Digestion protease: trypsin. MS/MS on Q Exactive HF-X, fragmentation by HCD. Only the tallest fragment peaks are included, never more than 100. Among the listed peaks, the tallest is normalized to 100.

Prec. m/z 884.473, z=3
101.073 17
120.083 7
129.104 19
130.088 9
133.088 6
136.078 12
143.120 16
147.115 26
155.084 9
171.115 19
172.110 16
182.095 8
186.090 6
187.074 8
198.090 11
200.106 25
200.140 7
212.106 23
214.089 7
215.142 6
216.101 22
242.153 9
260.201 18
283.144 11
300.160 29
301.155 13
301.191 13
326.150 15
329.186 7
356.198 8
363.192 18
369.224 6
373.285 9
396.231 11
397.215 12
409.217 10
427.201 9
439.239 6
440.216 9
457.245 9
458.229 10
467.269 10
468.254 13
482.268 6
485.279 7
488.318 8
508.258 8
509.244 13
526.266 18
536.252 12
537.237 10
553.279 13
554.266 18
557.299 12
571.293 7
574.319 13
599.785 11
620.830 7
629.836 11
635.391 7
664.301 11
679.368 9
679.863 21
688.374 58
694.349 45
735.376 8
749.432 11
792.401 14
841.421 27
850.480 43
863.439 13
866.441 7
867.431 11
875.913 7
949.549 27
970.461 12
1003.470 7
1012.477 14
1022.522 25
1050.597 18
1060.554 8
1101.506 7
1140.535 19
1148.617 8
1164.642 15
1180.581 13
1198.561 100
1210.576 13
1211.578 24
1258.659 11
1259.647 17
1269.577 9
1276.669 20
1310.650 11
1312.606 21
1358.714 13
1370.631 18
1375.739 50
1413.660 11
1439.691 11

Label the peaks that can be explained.
147.115: y1+ +K, 260.201: y2+ +L, 373.285: y3+ +I, 488.318: y4+ +D, 635.391: y5+ +F, 749.432: y6+ +N, 850.480: y7+ +T, 949.549: y8+ +V, 1050.597: y9+ +T, 1164.642: y10+ +N, 1375.739: y12+ +PN, 688.374: y12++, 200.106: b2+ +QA, 301.155: b3+ +T, 485.279: b5+ +IA, 1148.617: b11+, 1276.669: b12+ +Q, 129.104: y1-H2O+, 130.088: y1-NH3+, 1358.714: y12-NH3+, 679.368: y12-H2O++, 679.863: y12-NH3++, 182.095: b2-H2O+, 283.144: b3-H2O+, 396.231: b4-H2O+, 397.215: b4-NH3+, 467.269: b5-H2O+, 468.254: b5-NH3+, 1258.659: b12-H2O+, 1259.647: b12-NH3+, 629.836: b12-H2O++, 735.376: b14-H2O++, 792.401: b15-H2O++, 101.073: a1+, 172.110: a2+, 326.150: int(PNN), 427.201: int(SQPN), 526.266: int(PNNTV), 664.301: int(PTYSSQ), 120.083: immonium F, 136.078: immonium Y

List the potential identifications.
QATIAKPTYSSQPNNTVTNFDILK (99%)
Likely also present: ASGIEVSEQETNIFDK/2 at m/z 883.94, with 216.101: b3+, 329.186: b4+, 409.217: y3+, 458.229: b5+, 557.299: b6+, 866.441: y7+, 1210.576: y10+